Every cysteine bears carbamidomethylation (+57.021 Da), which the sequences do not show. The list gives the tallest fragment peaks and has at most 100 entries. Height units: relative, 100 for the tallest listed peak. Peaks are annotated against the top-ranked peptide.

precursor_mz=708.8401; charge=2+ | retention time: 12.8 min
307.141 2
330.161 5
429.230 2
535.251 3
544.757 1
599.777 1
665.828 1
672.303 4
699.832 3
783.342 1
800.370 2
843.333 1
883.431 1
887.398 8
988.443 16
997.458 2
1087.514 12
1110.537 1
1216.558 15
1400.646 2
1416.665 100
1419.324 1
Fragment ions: 307.141 is y2; 535.251 is y4; 672.303 is y5; 800.370 is y6; 887.398 is y7; 988.443 is y8; 1087.514 is y9; 1216.558 is y10; 330.161 is b3; 429.230 is b4; 997.458 is b9; 1110.537 is b10; 783.342 is y6-NH3; 599.777 is y10-H2O++; 699.832 is precursor-H2O++; 1416.665 is precursor
Best match: SLEVTSQHDLCK (99%)
Modifications: only the fixed ones | Formula: C58H97N17O22S | Theoretical neutral mass: 1415.6715 Da | Precursor mass error: -4.1 ppm | Share of listed intensity explained: 96% | From protein: Uncharacterized protein (PDIGIT_LOCUS8180, A0A9W4XKM2) | Position in protein: 41-52 | Organism: Periconia digitata | Precursor neutral mass: 1415.666 Da

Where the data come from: The sample derives from Periconia digitata. Recorded for this sample: strain: Y3 (CNCM I-4278); material: mycelium. For digestion, trypsin was used. Instrument of acquisition: timsTOF Pro.